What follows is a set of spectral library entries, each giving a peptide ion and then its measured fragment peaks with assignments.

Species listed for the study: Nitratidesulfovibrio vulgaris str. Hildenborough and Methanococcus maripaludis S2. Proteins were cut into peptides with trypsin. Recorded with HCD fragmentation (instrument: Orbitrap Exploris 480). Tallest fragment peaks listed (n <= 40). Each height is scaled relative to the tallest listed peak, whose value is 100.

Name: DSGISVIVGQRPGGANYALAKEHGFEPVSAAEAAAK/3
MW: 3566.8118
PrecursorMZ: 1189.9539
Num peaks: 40
129.103 29 y(1)-H2O
132.222 30
132.245 27
132.259 57
132.282 18
132.296 39
147.113 23 y(1)
218.151 36 y(2)
242.078 15 b(3)-H2O
289.188 28 y(3)
345.178 19 a(4)
360.225 40 y(4)
373.173 19 b(4)
489.269 14 y(5)
541.264 25 b(6)-H2O
559.274 20 b(6)
560.305 14 y(6)
672.358 19 b(7)
692.849 28 y(14)²⁺
718.375 16 y(8)
821.418 22 y(16)²⁺
856.940 17 y(17)²⁺
914.497 56 y(10)
1043.540 19 y(11)
1083.581 13 b(22)-H2O²⁺
1092.584 53 b(22)²⁺
1112.607 20 b(11)
1147.102 20
1151.607 39 y(35)³⁺
1161.110 52 b(23)²⁺
1183.941 41 prec-H2O³⁺
1184.277 100 prec-NH3³⁺
1228.622 16 y(25)²⁺
1247.631 43 y(13)
1263.156 18 b(25)²⁺
1327.683 48 b(26)²⁺
1384.694 29 y(14)
1399.215 16 y(28)²⁺
1505.282 17 y(30)²⁺
1513.736 13 y(15)
Estimated confidence: 0.99

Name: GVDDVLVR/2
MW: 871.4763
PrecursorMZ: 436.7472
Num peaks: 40
110.072 3
120.082 3
129.103 85 a(2)
136.076 2
157.098 20 b(2)
158.092 3 y(1)-NH3
159.114 9
175.120 21 y(1)
183.150 2
185.057 3
187.109 3 int(VD-CO)
215.104 2 int(VD)
231.063 2 int(DD)
235.108 5
257.162 2 y(2)-NH3
263.104 2
266.667 2
272.125 4 b(3)
274.188 5 y(2)
282.109 2
305.161 2
309.090 2
322.145 2
322.188 65
330.131 4 int(VDD)
370.246 2 y(3)-NH3
387.156 3 b(4)
387.273 18 y(3)
420.190 4
427.742 3 prec-H2O²⁺
443.216 3 int(DDVL)
486.341 25 y(4)
532.326 8
561.303 2
601.369 23 y(5)
687.446 7
698.383 4
699.375 2 y(6)-NH3
716.396 100 y(6)
766.433 3
Estimated confidence: 0.99

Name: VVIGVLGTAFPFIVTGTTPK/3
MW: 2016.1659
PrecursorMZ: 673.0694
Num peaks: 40
120.081 91 immonium F
129.103 8 y(1)-H2O
171.150 44 a(2)
185.165 7
199.145 43 b(2)
212.104 8
217.135 29 int(FP-CO)
244.167 35 y(2)
245.130 36 int(FP)
270.182 18 int(VIG)
345.215 10 y(3)
358.215 18 int(PFI)
369.252 29 b(4)
440.331 8
457.285 6 int(PFIV)
468.320 26 b(5)
481.278 9
482.345 8
503.285 33 y(5)
523.327 7
530.808 45 y(10)²⁺
581.407 12 b(6)
594.363 8
604.334 80 y(6)
693.433 8
703.402 92 y(7)
721.466 13 b(8)-H2O
739.472 8 b(8)
759.443 7
792.502 28 b(9)-H2O
799.440 7
810.516 14 b(9)
816.487 62 y(8)
939.571 7 b(10)-H2O
957.580 18 b(10)
963.556 35 y(9)
983.472 12
1060.609 100 y(10)
1207.676 16 y(11)
1436.781 7 y(14)
Estimated confidence: 0.99